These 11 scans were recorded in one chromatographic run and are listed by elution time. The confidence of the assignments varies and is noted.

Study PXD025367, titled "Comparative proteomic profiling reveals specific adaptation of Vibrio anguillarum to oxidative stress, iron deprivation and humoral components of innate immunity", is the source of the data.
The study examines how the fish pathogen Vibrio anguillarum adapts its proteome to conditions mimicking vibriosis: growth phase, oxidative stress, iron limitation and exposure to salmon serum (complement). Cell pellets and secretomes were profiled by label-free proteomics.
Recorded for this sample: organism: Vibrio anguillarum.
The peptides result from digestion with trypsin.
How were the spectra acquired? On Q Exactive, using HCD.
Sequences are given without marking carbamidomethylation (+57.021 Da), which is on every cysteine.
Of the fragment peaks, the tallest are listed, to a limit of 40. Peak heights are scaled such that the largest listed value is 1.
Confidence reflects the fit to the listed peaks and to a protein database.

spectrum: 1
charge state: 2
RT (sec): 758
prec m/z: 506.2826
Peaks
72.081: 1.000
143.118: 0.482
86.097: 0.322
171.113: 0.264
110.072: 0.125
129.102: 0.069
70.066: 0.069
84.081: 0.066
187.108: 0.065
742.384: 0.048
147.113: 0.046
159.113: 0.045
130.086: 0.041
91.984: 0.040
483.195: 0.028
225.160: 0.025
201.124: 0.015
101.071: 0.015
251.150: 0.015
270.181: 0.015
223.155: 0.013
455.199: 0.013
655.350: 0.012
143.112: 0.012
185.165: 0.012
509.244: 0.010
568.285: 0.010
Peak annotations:
72.081  V immonium
84.081  K-NH3 immonium
86.097  L/I immonium
110.072  H immonium
129.102  y1-H2O
130.086  y1-NH3
143.118  a2
147.113  y1
159.113  internal-VS-CO
171.113  b2
187.108  internal-VS
223.155  internal-HI-CO
251.150  internal-HI
270.181  b3
655.350  y6
742.384  y7
Candidate: GLVSGSNHIK - 60%

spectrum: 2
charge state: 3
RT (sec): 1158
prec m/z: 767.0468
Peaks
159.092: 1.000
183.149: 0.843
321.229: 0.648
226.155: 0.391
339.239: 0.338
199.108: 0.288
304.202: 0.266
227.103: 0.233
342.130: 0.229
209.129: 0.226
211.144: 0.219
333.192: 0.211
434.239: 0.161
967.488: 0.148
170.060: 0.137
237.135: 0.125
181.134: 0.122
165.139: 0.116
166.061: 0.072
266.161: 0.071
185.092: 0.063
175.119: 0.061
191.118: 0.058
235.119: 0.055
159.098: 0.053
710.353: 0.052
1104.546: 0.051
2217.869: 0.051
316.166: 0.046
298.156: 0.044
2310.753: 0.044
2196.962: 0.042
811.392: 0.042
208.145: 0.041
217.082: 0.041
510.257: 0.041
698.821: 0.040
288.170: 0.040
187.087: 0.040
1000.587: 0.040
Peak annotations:
159.092  W immonium
183.149  internal-PL-CO
199.108  internal-PE-CO
208.145  b2-H2O
209.129  b2-NH3
211.144  internal-PL
217.082  internal-SE
226.155  b2
227.103  internal-PE
237.135  internal-VH
266.161  internal-HK
316.166  y2-NH3
321.229  b3-H2O
333.192  y2
339.239  b3
342.130  internal-PED
434.239  y3
710.353  y5
1104.546  y8
Candidate: KPLPEDSEAEVHKEFETWK - 90%
Error: +0.8 ppm
Bonds covered: 6 of 18
Specificity: one end was not made by the enzyme

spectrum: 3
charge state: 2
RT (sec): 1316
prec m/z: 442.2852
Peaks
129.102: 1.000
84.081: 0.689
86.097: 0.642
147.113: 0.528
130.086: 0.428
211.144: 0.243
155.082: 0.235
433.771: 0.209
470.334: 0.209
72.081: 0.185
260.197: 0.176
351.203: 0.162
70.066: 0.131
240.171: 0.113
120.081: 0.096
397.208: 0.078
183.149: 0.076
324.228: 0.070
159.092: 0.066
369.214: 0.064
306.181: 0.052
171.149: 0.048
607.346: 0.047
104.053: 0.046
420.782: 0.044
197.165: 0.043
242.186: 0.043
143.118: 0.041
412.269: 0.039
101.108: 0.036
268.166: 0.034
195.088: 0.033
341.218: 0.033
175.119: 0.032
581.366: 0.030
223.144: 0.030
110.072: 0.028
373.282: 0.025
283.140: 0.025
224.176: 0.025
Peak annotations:
70.066  P immonium
84.081  K-NH3 immonium
86.097  L/I immonium
101.108  K immonium
129.102  y1-H2O
130.086  y1-NH3
147.113  y1
183.149  internal-PL-CO
211.144  internal-PL
242.186  y2-H2O
260.197  y2
268.166  b2-NH3
324.228  internal-PLI
373.282  y3
397.208  b3-NH3
433.771  p-NH3^2
470.334  y4
581.366  y5-H2O
607.346  b5-NH3
Candidate: [Carbamyl]-KLEPLIK - 90%
Error: +2.3 ppm
Bonds covered: 4 of 6

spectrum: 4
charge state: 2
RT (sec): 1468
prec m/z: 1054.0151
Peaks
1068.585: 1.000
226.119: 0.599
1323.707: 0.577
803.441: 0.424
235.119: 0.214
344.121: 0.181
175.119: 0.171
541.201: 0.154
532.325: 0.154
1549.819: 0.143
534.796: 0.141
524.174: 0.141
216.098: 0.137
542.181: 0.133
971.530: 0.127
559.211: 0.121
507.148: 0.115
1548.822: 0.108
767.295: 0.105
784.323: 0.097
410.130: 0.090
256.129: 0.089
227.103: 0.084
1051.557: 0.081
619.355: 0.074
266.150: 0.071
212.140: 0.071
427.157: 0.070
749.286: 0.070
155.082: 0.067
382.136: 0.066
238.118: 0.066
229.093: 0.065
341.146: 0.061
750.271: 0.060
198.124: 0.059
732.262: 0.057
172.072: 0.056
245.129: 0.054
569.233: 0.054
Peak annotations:
155.082  internal-PG
172.072  internal-NG
175.119  y1
198.124  internal-PQ-CO
216.098  b2
226.119  internal-PQ
229.093  internal-NGG
238.118  internal-PGT-H2O
245.129  internal-PF
256.129  internal-PGT
266.150  internal-PPA
344.121  internal-NGGN[Deamidated]
427.157  b5-H2O
532.325  y4
534.796  y10^2
541.201  b6-H2O
542.181  b6-NH3
559.211  b6
619.355  y5
767.295  b8-NH3
784.323  b8
803.441  y7
971.530  y9
1051.557  y10-NH3
1068.585  y10
1323.707  y13
1548.822  y15
1549.819  y15 M+1
Candidate: TNGGN[Deamidated]NPQPGTPPAPSSPFLR - 55%; or TNGGNN[Deamidated]PQPGTPPAPSSPFLR - 25%; or TN[Deamidated]GGNNPQPGTPPAPSSPFLR - 10%
The fragments leave the site open.

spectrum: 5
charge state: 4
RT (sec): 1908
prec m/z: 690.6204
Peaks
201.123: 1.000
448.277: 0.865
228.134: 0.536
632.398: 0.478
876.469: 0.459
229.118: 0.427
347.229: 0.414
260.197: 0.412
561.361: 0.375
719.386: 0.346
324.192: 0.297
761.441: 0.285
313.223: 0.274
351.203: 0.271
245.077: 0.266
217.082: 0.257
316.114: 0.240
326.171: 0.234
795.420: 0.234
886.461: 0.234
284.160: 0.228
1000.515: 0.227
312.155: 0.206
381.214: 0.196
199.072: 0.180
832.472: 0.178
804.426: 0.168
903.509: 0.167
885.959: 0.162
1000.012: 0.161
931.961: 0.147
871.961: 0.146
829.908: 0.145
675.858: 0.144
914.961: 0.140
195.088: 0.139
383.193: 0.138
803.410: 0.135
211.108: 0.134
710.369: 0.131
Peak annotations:
195.088  internal-GH
201.123  internal-SI
217.082  internal-DE-CO
228.134  b3
229.118  internal-LD
245.077  internal-DE
260.197  y2
316.114  internal-DEA
347.229  y3
448.277  y4
561.361  y5
632.398  y6
675.858  b12^2
761.441  y7
795.420  b15-H2O^2
804.426  b15^2
876.469  y8
885.959  b16^2
886.461  b16^2 M+1
1000.012  b18^2
1000.515  b18^2 M+1
Candidate: GLGLYGHYVRPHVGTYLDEAITSIK - 90%
Error: +3.0 ppm
Bonds covered: 11 of 24
Specificity: one end was not made by the enzyme

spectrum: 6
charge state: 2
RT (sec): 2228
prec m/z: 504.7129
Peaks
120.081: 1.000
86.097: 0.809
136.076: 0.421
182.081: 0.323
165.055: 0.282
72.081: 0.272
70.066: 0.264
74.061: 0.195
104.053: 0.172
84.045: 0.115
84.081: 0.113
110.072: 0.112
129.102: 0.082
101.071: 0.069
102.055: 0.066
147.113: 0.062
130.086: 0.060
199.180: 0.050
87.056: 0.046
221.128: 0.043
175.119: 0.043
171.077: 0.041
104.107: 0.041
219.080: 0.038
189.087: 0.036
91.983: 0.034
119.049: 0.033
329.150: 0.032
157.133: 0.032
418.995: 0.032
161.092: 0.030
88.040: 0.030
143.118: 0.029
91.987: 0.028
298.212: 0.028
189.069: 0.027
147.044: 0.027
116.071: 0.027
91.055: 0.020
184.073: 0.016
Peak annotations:
74.061  a1
104.053  M immonium
120.081  F immonium
136.076  Y immonium
161.092  a2
171.077  b2-H2O
182.081  y1
189.069  internal-MG
189.087  b2
219.080  internal-SM
329.150  y2
Candidate: TSMGMATFY - 35%

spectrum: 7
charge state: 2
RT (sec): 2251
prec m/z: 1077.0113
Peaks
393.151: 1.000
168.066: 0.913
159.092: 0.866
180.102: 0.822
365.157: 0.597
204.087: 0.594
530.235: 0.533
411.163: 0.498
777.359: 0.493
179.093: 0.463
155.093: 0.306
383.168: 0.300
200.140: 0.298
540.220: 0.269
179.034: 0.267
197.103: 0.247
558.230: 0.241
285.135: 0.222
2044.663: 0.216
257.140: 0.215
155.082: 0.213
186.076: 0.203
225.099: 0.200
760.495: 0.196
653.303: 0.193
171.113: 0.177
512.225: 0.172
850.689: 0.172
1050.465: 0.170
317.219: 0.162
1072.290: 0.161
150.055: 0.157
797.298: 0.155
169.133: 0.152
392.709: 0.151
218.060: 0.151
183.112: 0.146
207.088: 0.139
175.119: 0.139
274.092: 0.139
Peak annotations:
159.092  W immonium
317.219  y3
383.168  a4
393.151  b4-H2O
411.163  b4
530.235  a5
540.220  b5-H2O
558.230  b5
653.303  b6-H2O
777.359  y7
1050.465  y9
Candidate: EGSHFIYGIVSWGDQCGLK - 90%
Error: +1.5 ppm
Bonds covered: 5 of 18

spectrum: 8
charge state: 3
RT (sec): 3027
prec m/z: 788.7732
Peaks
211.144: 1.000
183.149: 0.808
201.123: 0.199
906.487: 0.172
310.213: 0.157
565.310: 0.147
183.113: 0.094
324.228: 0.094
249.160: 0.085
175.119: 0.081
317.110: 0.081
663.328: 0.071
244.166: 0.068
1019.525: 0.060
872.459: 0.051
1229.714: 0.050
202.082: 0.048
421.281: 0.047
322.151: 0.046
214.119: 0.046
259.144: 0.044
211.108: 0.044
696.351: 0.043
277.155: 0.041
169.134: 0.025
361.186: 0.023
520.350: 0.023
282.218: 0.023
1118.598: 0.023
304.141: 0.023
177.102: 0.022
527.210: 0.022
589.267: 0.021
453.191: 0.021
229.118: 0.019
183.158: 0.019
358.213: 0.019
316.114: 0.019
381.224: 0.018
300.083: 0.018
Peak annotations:
201.123  a2
211.108  b2-H2O
229.118  b2
244.166  y2
304.141  internal-PSH-H2O
310.213  internal-PLV
317.110  internal-SND
322.151  internal-PSH
324.228  internal-IPL
381.224  y3
421.281  internal-PIPL
453.191  internal-MPSH
520.350  internal-PIPLV
527.210  b5-H2O
565.310  y5
663.328  internal-PLMPSH
696.351  y6
906.487  y8
1229.714  y11
Candidate: EVSNDAPIPLVPLIPLMPSHPK - 90%
Error: +2.3 ppm
Bonds covered: 7 of 21
Specificity: one end was not made by the enzyme

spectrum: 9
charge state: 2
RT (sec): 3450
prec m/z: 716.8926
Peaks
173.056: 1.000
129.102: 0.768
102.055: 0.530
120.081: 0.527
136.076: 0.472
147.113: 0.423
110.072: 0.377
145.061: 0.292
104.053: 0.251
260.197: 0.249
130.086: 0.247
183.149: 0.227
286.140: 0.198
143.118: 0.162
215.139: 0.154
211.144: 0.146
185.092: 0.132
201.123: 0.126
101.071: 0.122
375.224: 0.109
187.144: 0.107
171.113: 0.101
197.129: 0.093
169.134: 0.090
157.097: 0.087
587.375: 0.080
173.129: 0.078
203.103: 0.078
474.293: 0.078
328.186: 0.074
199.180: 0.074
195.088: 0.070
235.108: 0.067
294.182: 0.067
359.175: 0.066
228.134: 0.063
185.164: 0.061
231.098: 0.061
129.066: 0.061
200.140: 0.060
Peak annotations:
102.055  E immonium
104.053  M immonium
129.102  y1-H2O
130.086  y1-NH3
145.061  a1
147.113  y1
173.056  b1
260.197  y2
286.140  b2
328.186  internal-IVD
359.175  internal-NMI
375.224  y3
474.293  y4
587.375  y5
Candidate: [Carbamyl]-ELTTNMIIVDLK - 45%; or [Carbamyl]-ELTTNMILVDLK - 45%
Mass alone cannot separate the I and L versions.

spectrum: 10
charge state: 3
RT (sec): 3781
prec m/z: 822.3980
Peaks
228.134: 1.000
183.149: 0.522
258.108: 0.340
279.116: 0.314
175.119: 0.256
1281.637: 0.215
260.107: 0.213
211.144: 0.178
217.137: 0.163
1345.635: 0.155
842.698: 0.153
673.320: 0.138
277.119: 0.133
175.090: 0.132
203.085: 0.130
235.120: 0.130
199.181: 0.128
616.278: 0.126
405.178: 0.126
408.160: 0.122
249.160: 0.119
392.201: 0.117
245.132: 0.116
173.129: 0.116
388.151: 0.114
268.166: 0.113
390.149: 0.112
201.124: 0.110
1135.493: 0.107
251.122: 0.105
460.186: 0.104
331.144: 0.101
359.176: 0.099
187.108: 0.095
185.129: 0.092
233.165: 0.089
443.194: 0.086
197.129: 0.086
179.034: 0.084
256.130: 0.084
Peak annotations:
175.119  y1
228.134  b2
268.166  internal-PIG
331.144  internal-AMQ
359.176  b3
390.149  internal-EFM-H2O
392.201  internal-FMI
405.178  internal-QEF
408.160  internal-EFM
460.186  internal-AMQE
616.278  b5
673.320  y12^2
1135.493  y10
1281.637  y12-CH4SO
1345.635  y12
Candidate: [Carbamyl]-LAMQEFMILPIGASNFHEAM[Oxidation]R - 40%

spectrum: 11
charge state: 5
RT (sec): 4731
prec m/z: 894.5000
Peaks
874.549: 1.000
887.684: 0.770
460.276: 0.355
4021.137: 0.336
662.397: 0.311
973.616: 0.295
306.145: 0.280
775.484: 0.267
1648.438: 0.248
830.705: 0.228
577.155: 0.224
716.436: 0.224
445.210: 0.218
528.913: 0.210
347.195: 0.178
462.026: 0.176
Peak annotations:
306.145  internal-AAY
347.195  y3
445.210  internal-FPAE
460.276  y4
662.397  b6
775.484  b7
874.549  b8
973.616  b9
Candidate: ILAHNLIVVFAAYFPAEFTPEIHLSVDKFLQQVALALAEK picked at isotope +2 - 60%